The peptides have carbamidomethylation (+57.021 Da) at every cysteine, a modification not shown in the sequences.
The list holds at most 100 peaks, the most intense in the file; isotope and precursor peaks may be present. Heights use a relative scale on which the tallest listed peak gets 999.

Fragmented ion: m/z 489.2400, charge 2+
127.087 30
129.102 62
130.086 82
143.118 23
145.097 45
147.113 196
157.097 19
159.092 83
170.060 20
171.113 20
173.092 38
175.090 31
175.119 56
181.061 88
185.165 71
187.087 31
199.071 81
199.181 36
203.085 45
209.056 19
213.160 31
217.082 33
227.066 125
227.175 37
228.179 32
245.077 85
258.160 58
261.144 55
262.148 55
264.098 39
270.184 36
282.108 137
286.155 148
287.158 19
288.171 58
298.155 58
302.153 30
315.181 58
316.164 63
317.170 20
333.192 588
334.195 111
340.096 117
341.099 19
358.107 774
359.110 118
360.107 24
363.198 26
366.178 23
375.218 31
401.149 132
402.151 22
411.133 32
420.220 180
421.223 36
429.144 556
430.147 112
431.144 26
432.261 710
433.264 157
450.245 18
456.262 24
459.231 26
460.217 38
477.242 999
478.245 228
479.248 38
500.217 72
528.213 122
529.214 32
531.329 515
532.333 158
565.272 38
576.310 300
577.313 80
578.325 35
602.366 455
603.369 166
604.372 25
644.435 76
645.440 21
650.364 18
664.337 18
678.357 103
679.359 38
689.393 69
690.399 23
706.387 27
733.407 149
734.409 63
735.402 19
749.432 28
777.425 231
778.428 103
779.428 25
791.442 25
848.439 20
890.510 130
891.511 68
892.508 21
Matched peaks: 129.102 y1-H2O, 130.086 y1-NH3, 143.118 int. AV-CO, 147.113 y1, 159.092 immonium W, 171.113 int. AV, 175.090 int. MA-CO, 203.085 int. MA, 217.082 a2, 227.066 b2-H2O, 245.077 b2, 258.160 int. VW-CO, 286.155 int. VW, 287.158 int. VW 13C, 302.153 int. MAV, 315.181 y2-H2O, 316.164 y2-NH3, 317.170 y2-NH3 13C, 333.192 y2, 334.195 y2 13C, 358.107 b3-H2O, 359.110 b3-H2O 13C, 429.144 b4-H2O, 430.147 b4-H2O 13C, 432.261 y3, 433.264 y3 13C, 456.262 int. AVVW, 528.213 b5-H2O, 529.214 b5-H2O 13C, 531.329 y4, 532.333 y4 13C, 602.366 y5, 603.369 y5 13C, 604.372 y5 13C2, 733.407 y6, 734.409 y6 13C, 848.439 y7
Putative peptide: EDMAVVWK
Assignment confidence: 0.99
Monoisotopic mass: 976.4688 Da
Precursor error: -3.4 ppm
Share of listed intensity explained: 56%
Order not shown by the fragments: none

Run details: In terms of species, the sample is from Homo sapiens. Fragmentation used: HCD.